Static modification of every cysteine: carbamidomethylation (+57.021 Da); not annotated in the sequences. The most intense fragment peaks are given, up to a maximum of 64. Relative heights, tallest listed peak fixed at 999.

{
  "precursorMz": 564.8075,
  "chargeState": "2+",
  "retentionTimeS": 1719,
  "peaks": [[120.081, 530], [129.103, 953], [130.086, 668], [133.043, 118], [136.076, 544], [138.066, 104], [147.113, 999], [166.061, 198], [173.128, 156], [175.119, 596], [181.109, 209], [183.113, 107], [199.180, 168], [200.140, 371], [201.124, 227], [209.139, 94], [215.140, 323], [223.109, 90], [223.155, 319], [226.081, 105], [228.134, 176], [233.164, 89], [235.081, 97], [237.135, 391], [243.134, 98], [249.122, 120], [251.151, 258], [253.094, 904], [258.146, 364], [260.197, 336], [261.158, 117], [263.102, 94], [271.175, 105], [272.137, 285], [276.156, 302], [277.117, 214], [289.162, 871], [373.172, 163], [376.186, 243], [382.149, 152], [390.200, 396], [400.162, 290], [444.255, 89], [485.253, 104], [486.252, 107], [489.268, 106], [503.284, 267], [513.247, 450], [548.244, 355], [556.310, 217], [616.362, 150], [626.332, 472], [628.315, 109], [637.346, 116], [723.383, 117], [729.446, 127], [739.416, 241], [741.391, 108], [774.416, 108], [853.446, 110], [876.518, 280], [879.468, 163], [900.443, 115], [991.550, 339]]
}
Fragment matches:
m/z 147.11: y1+
m/z 129.10: y1-H2O+
m/z 253.09: b2+
m/z 130.09: y1-NH3+
m/z 120.08: F immonium
m/z 626.33: b5+
m/z 513.25: b4+
m/z 390.20: y3+
m/z 200.14: LN-CO internal
m/z 258.15: y2-H2O+
m/z 991.55: y8+
m/z 276.16: y2+
m/z 400.16: b3+
m/z 876.52: y7+
m/z 503.28: y4+
m/z 376.19: DFL internal
m/z 739.42: b6+
m/z 228.13: LN internal
m/z 373.17: y3-NH3+
m/z 382.15: b3-H2O+
m/z 616.36: y5+
m/z 729.45: y6+
m/z 261.16: FL internal
m/z 486.25: y4-NH3+
m/z 485.25: a4+
m/z 235.08: b2-H2O+
m/z 263.10: DF internal
m/z 233.16: FL-CO internal
Top hit: HDFLLLNEK - 0.99
Modified residues: none
Precursor error: +2.6 ppm
Matched intensity: 55%
Backbone bonds with an ion: 8 of 8
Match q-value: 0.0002
Precursor neutral mass: 1127.600 Da

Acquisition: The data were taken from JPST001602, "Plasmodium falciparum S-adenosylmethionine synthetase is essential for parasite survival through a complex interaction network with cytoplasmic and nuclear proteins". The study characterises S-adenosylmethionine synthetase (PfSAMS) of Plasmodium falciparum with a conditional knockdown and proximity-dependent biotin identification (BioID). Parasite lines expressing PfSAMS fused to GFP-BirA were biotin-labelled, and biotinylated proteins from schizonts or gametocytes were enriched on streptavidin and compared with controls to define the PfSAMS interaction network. Sample details: organism: Plasmodium falciparum; strain: NF54; extract: streptavidin pull-down of biotinylated proteins; method: nanoLC-MS/MS Orbitrap Exploris 480 DDA positive mode. The digestion used trypsin. Fragmentation was done with HCD.